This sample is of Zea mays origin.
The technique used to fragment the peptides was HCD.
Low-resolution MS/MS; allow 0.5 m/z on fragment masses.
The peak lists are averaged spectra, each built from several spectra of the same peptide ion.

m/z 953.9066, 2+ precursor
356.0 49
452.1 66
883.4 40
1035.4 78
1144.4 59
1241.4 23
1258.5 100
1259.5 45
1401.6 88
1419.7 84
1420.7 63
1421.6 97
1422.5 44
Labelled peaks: 356.0 -> b4-17, 883.4 -> y8, 1144.4 -> y10, 1241.4 -> y11-17, 1258.5 -> y11, 1259.5 -> y11 isotope, 1421.6 -> y12, 1422.5 -> y12 isotope
Match: SGNNLYNTC(cam)C(cam)IFGSDGK
Conf.: 90%
Modifications: carbamidomethylation on C9 and carbamidomethylation on C10 | Explained intensity: 55% | Backbone bonds with an ion: 4 of 16